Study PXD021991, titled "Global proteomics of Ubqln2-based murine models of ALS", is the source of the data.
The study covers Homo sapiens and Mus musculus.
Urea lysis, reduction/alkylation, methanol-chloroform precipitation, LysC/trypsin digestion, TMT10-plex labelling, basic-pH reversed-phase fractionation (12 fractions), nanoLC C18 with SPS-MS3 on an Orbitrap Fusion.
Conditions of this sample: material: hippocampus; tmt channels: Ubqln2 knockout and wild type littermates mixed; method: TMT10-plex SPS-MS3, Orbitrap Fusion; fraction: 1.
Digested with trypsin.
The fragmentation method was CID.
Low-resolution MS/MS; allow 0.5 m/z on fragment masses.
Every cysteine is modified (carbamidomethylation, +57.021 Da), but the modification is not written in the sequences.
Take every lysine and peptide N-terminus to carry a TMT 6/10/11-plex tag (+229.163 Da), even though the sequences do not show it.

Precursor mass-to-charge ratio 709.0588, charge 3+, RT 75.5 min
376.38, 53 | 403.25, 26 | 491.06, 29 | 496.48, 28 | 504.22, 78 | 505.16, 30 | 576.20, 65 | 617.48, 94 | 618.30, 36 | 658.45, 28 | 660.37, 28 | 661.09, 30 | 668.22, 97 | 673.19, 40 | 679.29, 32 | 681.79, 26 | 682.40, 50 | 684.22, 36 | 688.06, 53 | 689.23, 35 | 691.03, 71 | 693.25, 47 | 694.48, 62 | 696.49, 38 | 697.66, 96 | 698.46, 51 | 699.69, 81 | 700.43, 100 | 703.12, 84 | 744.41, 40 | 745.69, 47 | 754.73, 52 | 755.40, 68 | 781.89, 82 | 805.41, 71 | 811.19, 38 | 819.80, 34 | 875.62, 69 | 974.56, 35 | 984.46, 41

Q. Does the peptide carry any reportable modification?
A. No, there is none to report.

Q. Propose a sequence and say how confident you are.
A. EPLVHWCTQQLQK
Est. probability: 99%

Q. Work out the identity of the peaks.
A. y1 at 376.38, b5^2 at 403.25, b6^2 at 496.48, y2 at 504.22, y2 M+1 at 505.16, b7^2 at 576.20, y3 at 617.48, y3 M+1 at 618.30, y8^2 at 661.09, b9-H2O^2 at 681.79, b9^2 at 691.03, p-H2O^3 at 703.12, b10^2 at 754.73, b5 at 805.41, b12^2 at 875.62, y6 at 974.56

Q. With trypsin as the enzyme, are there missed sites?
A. The peptide contains none.

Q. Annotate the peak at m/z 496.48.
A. Ion b6^2 is the peak at m/z 496.48: the first 6 residues (EPLVHW), charge 2+.

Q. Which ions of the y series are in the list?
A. y1, y2, y3, y6 and y8.

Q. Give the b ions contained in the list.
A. b5, b6, b7, b9, b10 and b12.